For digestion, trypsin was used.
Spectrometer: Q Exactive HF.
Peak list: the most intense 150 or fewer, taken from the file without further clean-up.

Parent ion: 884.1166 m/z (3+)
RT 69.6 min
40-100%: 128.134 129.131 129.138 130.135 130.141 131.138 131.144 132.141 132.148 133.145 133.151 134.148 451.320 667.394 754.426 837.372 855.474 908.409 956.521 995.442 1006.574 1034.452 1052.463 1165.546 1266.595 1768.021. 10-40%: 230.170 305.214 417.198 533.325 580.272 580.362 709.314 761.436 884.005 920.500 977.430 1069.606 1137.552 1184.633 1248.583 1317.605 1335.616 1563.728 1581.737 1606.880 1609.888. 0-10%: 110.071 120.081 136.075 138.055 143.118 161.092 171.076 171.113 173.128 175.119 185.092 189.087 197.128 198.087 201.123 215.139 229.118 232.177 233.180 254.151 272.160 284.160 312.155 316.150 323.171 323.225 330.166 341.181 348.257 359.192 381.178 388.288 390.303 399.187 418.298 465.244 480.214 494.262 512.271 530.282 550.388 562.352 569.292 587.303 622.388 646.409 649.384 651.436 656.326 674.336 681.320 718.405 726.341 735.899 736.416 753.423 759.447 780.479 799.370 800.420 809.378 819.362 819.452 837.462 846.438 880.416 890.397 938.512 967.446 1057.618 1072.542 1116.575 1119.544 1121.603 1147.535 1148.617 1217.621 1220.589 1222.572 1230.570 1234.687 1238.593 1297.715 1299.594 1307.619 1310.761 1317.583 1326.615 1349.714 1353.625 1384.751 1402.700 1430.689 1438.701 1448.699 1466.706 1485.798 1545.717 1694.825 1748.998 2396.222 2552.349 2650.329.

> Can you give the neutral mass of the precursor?
Evaluating 3 × (m/z − 1.00728) gives 2649.328 Da.

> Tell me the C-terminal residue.
The residue is lysine (K).

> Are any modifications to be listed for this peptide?
Yes, the peptide bears a TMTpro tag on the N-terminus, carbamidomethylation on C1 and a TMTpro tag on K19.

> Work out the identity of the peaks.
451.320 [y1], 580.362 [y2], 667.394 [y3], 754.426 [y4], 855.474 [y5], 956.521 [y6], 1069.606 [y7], 1184.633 [y8], 1297.715 [y9], 1384.751 [y10], 1485.798 [y11], 465.244 [b1], 580.272 [b2], 709.314 [b3], 837.372 [b4], 908.409 [b5], 995.442 [b6], 1052.463 [b7], 1165.546 [b8], 1266.595 [b9], 1353.625 [b10], 1466.706 [b11], 1581.737 [b12], 1694.825 [b13], 562.352 [y2-H2O], 649.384 [y3-H2O], 736.416 [y4-H2O], 837.462 [y5-H2O], 938.512 [y6-H2O], 819.452 [y13-H2O 2+], 819.362 [b4-H2O], 890.397 [b5-H2O], 977.430 [b6-H2O], 1034.452 [b7-H2O], 1147.535 [b8-H2O], 1248.583 [b9-H2O], 1335.616 [b10-H2O], 1448.699 [b11-H2O], 1563.728 [b12-H2O], 681.320 [a3], 809.378 [a4], 880.416 [a5], 967.446 [a6], 1137.552 [a8], 1238.593 [a9], 2650.329 [precursor], 143.118 [int. GL-CO], 161.092 [int. TS-CO], 171.076 [int. TS-H2O], 171.113 [int. GL], 173.128 [int. SL-CO], 189.087 [int. TS], 197.128 [int. LT-H2O], 201.123 [int. SL], 215.139 [int. LT], 229.118 [int. LD], 254.151 [int. GLT-H2O], 272.160 [int. GLT], 312.155 [int. DLT-H2O], 316.150 [int. SLD], 330.166 [int. DLT], 359.192 [int. SGLT], 417.198 [int. TSLD], 305.214 [cleaved tag], 128.134 [tag reporter], 129.131 [tag reporter], 129.138 [tag reporter], 130.135 [tag reporter], 130.141 [tag reporter], 131.138 [tag reporter], 131.144 [tag reporter], 132.141 [tag reporter], 132.148 [tag reporter], 133.145 [tag reporter], 133.151 [tag reporter], 134.148 [tag reporter]

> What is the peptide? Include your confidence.
[TMTpro]-C[Carbamidomethyl]DEQASGLTSLDLTTSSEK[TMTpro] [99%]
Probable second peptide in the scan: [TMTpro]-IDIDPEETVK[TMTpro] (2+, m/z 884.01): 533.325 [b2], 550.388 [y2], 646.409 [b3], 651.436 [y3], 761.436 [b4], 780.479 [y4], 1006.574 [y6], 1116.575 [b7], 1121.603 [y7], 1217.621 [b8], 1234.687 [y8], 1349.714 [y9]